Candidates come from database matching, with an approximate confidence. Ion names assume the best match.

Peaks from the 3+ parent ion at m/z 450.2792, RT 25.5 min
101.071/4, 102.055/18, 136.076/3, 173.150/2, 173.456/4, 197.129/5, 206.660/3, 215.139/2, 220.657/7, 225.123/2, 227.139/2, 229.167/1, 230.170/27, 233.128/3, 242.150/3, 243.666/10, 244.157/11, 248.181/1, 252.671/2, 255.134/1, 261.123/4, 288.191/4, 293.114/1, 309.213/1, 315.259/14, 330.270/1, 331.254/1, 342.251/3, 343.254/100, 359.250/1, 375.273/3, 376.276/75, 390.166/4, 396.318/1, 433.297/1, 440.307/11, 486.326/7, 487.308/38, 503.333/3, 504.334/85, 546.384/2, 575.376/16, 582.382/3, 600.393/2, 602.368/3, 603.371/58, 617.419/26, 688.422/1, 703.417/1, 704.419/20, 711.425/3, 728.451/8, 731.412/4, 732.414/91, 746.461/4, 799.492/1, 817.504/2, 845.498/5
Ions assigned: 343.25 -> b1, 732.41 -> b4, 504.33 -> y2, 376.28 -> y1, 603.37 -> b3, 487.31 -> y2-17, 230.17 -> intact tag, 617.42 -> y3, 704.42 -> a4, 102.06 -> Imm-E, 575.38 -> a3, 315.26 -> a1, 244.16 -> y2-17^2, 440.31 -> b2, 728.45 -> y4-18, 486.33 -> y2-18, 845.50 -> b5, 390.17 -> int PYE, 746.46 -> y4, 101.07 -> Imm-Q, 261.12 -> int PY, 136.08 -> Imm-Y, 233.13 -> int PY-28, 242.15 -> int LQ, 252.67 -> y2^2, 600.39 -> y3-17, 817.50 -> a5, 359.25 -> y1-17, 293.11 -> int YE, 309.21 -> y3^2
Proposed sequence: [TMT6plex]-LPYELQK[TMT6plex] [0.99]
Formula: C58[13C]8H107N11[15N]2O16 | Backbone bonds with an ion: 6 of 6 | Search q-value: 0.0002 | Protein's organism: Homo sapiens | Stretches of unproven order: none

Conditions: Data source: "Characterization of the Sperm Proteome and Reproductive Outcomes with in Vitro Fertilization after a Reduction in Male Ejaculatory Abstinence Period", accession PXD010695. Species: Homo sapiens. Sample conditions: material: sperm from semen; clinical group: normal. The digestion used trypsin. Tandem mass spectra were obtained on Orbitrap Fusion by means of HCD fragmentation.